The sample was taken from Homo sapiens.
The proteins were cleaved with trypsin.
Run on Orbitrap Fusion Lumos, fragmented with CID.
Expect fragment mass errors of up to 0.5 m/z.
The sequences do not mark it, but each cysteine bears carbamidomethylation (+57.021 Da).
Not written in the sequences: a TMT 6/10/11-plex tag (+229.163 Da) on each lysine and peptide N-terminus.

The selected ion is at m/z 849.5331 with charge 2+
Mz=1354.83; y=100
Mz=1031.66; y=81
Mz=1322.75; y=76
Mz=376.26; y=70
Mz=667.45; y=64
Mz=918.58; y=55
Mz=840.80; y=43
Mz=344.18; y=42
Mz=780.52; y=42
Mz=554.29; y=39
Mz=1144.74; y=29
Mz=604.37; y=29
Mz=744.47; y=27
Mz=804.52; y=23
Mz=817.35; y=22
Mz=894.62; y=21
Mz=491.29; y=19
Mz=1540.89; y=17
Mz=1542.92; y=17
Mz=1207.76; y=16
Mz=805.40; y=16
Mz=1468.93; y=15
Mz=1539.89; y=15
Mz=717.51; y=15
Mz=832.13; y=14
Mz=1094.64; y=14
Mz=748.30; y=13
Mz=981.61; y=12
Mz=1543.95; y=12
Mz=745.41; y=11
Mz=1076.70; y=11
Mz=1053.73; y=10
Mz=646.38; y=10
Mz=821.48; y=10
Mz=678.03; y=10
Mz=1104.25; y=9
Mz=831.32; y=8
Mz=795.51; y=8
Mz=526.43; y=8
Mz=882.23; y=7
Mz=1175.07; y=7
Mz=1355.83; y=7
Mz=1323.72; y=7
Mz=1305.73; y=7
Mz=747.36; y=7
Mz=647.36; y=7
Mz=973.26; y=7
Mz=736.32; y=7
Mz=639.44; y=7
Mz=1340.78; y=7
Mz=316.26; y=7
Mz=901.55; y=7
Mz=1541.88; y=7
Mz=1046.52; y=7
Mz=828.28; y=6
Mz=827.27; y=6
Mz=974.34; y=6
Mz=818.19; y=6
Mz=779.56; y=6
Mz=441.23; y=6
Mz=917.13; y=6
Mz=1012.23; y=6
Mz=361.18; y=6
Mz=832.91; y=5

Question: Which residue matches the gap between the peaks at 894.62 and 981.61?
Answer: The two peaks differ by 86.99; this matches serine (S), residue mass 87.03.

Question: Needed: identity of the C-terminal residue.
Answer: Residue: lysine (K).

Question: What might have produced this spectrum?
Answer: NPLIINSIIDK, confident

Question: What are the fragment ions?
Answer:
316.26  a1
344.18  b1
376.26  y1
441.23  b2
491.29  y2
526.43  a3
554.29  b3
604.37  y3
639.44  a4
667.45  b4
678.03  y10++
717.51  y4
780.52  b5
804.52  y5
840.80  parent-H2O++
894.62  b6
901.55  y6-NH3
918.58  y6
981.61  b7
1031.66  y7
1076.70  b8-H2O
1094.64  b8
1144.74  y8
1207.76  b9
1305.73  b10-NH3
1322.75  b10
1323.72  b10 isotope
1354.83  y10
1355.83  y10 isotope

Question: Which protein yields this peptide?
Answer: Dimethyladenosine transferase (DIMT1, Q9UNQ2), residues 41 to 51.